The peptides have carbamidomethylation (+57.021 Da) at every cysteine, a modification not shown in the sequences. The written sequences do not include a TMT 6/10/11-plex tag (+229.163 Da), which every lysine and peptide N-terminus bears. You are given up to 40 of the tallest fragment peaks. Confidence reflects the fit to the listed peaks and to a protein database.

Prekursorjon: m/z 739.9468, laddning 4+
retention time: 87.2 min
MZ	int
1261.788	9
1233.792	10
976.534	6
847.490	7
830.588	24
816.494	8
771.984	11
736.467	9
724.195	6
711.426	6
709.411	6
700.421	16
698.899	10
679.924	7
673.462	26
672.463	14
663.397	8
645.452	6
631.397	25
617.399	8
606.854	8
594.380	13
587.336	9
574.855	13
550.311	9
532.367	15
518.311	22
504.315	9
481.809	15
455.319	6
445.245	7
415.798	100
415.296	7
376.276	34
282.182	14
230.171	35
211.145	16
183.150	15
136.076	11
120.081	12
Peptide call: M(+15.99)LRPLNELLPLAYIEDPKK (fairly confident)
Modified residues: oxidation on M1
Chemical formula: C128[13C]12H233N28[15N]3O35S
From protein: Murinoglobulin-1 (Mug1, P28665)
Taxon: Mus musculus
Observed mass: 2955.758 Da
Ion assignments: Y immonium (136.076) | cleaved tag (230.171) | internal-PLA (282.182) | y1 (376.276) | y3(2+) (415.798) | internal-PLAY (445.245) | b7(2+) (550.311) | y6(2+) (594.380) | b8(2+) (606.854) | b9(2+) (663.397) | y8(2+) (711.426) | y10(2+) (816.494) | y3 (830.588) | b9-CH4SO (1261.788)

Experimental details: Taxon: Mus musculus. Digestion protease: trypsin. What were the spectra measured on? Q Exactive HF.